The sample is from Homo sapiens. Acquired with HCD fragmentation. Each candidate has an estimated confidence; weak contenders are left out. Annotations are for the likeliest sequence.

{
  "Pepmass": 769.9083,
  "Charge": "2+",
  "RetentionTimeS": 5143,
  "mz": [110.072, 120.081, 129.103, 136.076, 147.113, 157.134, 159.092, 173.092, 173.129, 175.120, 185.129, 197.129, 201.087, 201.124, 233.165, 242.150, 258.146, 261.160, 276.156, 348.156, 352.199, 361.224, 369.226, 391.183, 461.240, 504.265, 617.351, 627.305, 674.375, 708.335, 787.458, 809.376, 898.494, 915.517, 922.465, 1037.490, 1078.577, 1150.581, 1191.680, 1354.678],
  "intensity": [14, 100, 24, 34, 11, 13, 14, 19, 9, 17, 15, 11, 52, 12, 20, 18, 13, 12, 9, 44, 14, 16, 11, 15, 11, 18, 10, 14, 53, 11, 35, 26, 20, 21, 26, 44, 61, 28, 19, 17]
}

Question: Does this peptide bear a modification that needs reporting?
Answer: The answer is no.

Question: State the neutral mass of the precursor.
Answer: Mass (neutral) 1537.802 Da, computed as (m/z − 1.00728) × 2.

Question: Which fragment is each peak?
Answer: y1 +K at 147.113, y2 +E at 276.156, y3 +D at 391.183, y4 +L at 504.265, y5 +L at 617.351, y6 +G at 674.375, y7 +I at 787.458, y8 +Q at 915.517, y9 +Y at 1078.577, b2 +AE at 201.087, b3 +F at 348.156, b4 +L at 461.240, b8 at 922.465, y1-H2O at 129.103, y2-H2O at 258.146, y8-NH3 at 898.494, a2 at 173.092, internal FL-CO at 233.165, internal QI at 242.150, internal FL at 261.160, F immonium at 120.081, Y immonium at 136.076

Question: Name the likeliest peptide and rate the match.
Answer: AEFLYQIGLLDEK
Certainty: 99%

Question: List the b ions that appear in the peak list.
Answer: b2, b3, b4 and b8.

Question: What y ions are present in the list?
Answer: y1, y2, y3, y4, y5, y6, y7, y8 and y9.

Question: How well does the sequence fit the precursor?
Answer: Compared with the calculated m/z (769.9087), the error amounts to -0.5 ppm.

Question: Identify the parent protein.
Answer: Probable serine carboxypeptidase CPVL (CPVL, Q9H3G5), residues 250 to 262.